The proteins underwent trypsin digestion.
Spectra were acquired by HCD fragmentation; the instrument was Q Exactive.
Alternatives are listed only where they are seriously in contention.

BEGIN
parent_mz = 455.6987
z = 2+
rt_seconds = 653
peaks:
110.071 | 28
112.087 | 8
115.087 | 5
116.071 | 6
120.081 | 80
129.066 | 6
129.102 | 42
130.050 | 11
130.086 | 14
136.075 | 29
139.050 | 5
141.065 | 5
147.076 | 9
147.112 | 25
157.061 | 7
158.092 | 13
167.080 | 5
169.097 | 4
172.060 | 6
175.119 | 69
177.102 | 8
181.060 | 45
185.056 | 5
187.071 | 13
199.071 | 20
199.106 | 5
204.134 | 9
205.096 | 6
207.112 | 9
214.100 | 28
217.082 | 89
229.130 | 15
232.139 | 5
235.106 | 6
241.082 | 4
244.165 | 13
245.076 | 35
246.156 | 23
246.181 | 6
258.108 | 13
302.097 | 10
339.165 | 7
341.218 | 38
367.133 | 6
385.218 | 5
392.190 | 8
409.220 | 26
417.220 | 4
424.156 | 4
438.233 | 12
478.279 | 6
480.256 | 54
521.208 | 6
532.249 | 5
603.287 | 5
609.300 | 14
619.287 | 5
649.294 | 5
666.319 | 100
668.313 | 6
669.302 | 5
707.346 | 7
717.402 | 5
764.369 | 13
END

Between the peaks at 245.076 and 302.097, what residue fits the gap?
Subtraction gives 57.021, which matches the residue mass of glycine (G) (57.021).

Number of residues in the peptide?
It contains 8 residues.

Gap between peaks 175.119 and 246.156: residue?
The gap amounts to 71.037; the matching residue is alanine (A) at residue mass 71.037.

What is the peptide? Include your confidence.
DEGEAYAR
Match confidence: 0.99
Other contenders: none

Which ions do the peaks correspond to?
175.119 is y1; 246.156 is y2; 409.220 is y3; 480.256 is y4; 609.300 is y5; 666.319 is y6; 245.076 is b2; 302.097 is b3; 158.092 is y1-NH3; 229.130 is y2-NH3; 392.190 is y3-NH3; 649.294 is y6-NH3; 217.082 is a2; 187.071 is internal-EG; 207.112 is internal-AY-CO; 235.106 is internal-AY; 258.108 is internal-GEA; 112.087 is imm(R-NH3); 136.075 is imm(Y)

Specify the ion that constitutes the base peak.
m/z 666.319: y6, the last 6 residues (GEAYAR), charge 1+.